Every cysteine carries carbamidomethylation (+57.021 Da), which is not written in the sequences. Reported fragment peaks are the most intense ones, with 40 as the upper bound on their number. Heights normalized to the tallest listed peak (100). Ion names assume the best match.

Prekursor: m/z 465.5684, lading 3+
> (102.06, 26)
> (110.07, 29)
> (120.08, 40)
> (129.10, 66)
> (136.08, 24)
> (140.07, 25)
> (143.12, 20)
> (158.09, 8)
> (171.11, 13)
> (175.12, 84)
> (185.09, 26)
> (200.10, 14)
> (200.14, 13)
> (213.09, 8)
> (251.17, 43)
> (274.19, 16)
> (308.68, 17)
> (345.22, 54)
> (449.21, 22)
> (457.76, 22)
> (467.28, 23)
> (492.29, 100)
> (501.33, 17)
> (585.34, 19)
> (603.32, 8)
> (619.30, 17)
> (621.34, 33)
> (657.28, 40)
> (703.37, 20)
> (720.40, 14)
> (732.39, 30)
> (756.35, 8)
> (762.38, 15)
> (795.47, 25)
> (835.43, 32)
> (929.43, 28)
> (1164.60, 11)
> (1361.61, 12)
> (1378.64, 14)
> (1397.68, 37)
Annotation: 175.12: y1 +R | 274.19: y2 +V | 345.22: y3 +A | 492.29: y4 +F | 621.34: y5 +E | 720.40: y6 +V | 835.43: y7 +D | 1164.60: y11 | 158.09: y1-NH3 | 603.32: y5-H2O | 703.37: y6-NH3 | 213.09: b2-H2O | 657.28: b7-H2O | 756.35: b8-H2O | 102.06: a1 | 143.12: internal AV-CO | 171.11: internal AV | 120.08: immonium F
Best candidate: ETGGSKDVEFAVR 0.99
Mods: none | Molecular formula: C59H95N17O22 | Bond coverage: 8 of 12 | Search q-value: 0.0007 | Observed mass: 1393.683 Da

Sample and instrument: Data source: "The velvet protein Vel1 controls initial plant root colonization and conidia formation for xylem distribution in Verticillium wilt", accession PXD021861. The analysed material came from Verticillium dahliae JR2. Recorded for this sample: strain: JR2; material: mycelium; medium: potato dextrose medium; time: 72 h growth; extract: GFP-Trap affinity pull-down. Proteins were subjected to digestion with trypsin. Source instrument: Q Exactive HF. Fragments with a clear isotope pattern were recalculated as singly charged ions.